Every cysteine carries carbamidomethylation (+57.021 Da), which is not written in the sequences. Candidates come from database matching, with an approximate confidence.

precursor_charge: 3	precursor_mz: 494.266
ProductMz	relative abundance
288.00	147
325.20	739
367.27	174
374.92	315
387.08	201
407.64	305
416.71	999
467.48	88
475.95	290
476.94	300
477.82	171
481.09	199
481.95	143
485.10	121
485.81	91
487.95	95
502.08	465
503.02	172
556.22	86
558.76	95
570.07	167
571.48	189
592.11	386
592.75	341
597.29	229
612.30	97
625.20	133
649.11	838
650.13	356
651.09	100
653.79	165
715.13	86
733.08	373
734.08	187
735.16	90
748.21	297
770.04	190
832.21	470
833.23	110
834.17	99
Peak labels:
288.00: y2 +IR
387.08: y3 +V
502.08: y4 +D
649.11: y5 +F
325.20: y5(2+)
748.21: y6 +V
374.92: y6(2+)
612.30: y10(2+)
570.07: b5
733.08: b6 +Y
367.27: b6(2+)
832.21: b7 +V
416.71: b7(2+)
597.29: b10(2+) +FDV
653.79: b11(2+) +I
485.10: y4-17
715.13: b6-18
407.64: b7-18(2+)
481.09: b4-18 or b8-18(2+)
503.02: y4+i
650.13: y5+i
734.08: b6+i
833.23: b7+i
Sequence: EQIQAYVFDVIR (confident, 99%)
Modifications: none
Chemical formula: C68H105N17O20
Theoretical neutral mass: 1479.7722 Da
Matched intensity: 71%
Residues whose order the peaks leave open: E1-Q2, I3-A5

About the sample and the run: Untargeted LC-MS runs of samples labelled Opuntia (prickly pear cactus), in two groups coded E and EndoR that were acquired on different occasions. Digestion of the proteins employed trypsin. Fragmentation: CID. Fragment masses are of low resolution, good to about 0.5 m/z.